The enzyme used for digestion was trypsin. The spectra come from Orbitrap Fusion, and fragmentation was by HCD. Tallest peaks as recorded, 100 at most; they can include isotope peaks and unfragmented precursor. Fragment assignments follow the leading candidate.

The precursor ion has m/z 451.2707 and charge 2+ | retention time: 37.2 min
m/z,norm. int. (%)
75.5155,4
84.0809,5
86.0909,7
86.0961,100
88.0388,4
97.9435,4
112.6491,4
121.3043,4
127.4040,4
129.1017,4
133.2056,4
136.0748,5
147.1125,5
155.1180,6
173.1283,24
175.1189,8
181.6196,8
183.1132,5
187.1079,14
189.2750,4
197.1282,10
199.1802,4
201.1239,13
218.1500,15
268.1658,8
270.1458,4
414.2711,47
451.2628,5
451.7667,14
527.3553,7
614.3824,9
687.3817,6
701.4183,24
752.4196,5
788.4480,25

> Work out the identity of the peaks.
147.1125 (y1 +K), 218.1500 (y2 +A), 414.2711 (y4 +PV), 527.3553 (y5 +L), 614.3824 (y6 +S), 701.4183 (y7 +S), 788.4480 (y8 +S), 201.1239 (b2 +LS), 129.1017 (y1-H2O), 183.1132 (b2-H2O), 270.1458 (b3-H2O), 173.1283 (a2), 197.1282 (internal PV), 268.1658 (internal PVA), 84.0809 (K-NH3 immonium), 86.0961 (L/I immonium)

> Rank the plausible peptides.
LSSSLPVAK (prob. 99%)

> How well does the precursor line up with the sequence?
Calculated m/z 451.2713 implies an error of -1.3 ppm.